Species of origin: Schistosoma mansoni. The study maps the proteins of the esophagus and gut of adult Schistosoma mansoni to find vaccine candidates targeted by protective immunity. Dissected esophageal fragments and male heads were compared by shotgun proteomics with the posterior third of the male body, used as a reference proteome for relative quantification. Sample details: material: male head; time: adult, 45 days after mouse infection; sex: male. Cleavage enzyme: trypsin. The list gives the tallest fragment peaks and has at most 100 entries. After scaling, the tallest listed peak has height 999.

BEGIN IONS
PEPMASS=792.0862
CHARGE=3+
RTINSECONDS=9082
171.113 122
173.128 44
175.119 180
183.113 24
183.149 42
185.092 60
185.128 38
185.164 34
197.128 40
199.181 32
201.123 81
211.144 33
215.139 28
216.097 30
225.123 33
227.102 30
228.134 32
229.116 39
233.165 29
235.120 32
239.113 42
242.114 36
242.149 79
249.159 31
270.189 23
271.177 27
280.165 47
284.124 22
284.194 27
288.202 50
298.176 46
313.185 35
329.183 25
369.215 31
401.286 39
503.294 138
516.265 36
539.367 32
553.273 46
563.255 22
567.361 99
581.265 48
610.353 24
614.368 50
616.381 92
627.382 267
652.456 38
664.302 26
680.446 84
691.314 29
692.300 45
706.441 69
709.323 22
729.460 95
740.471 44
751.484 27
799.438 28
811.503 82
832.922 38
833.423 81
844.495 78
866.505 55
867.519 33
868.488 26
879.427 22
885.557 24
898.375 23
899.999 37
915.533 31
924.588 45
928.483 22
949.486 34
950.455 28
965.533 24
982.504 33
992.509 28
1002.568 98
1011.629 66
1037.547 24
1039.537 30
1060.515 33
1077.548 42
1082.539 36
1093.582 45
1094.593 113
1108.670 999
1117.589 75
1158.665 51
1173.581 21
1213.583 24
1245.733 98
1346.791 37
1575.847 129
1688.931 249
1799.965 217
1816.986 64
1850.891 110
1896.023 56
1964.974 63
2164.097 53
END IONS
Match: RLPSIIADNGGYDSADLISQLR [0.99]
Chemical formula: C102H168N30O35 | Calculated monoisotopic mass: 2373.2288 Da | Error: +3.3 ppm | Share of listed intensity explained: 23% | From protein: T-complex protein 1 subunit beta (G4VQK1) | Stretches of unproven order: R1-L2, P3-I5, N9-G11, S19-Q20
Fragment annotation:
175.12,y1
270.19,b2
271.18,y2-NH3
280.17,internal LPS-H2O
288.20,y2
298.18,internal LPS
329.18,internal ISQ
503.29,y4
539.37,a5
567.36,b5
616.38,y5
680.45,b6
729.46,y6
751.48,b7
844.50,y7
866.51,b8
915.53,y8
1002.57,y9
1077.55,b11-NH3
1094.59,b11
1117.59,y10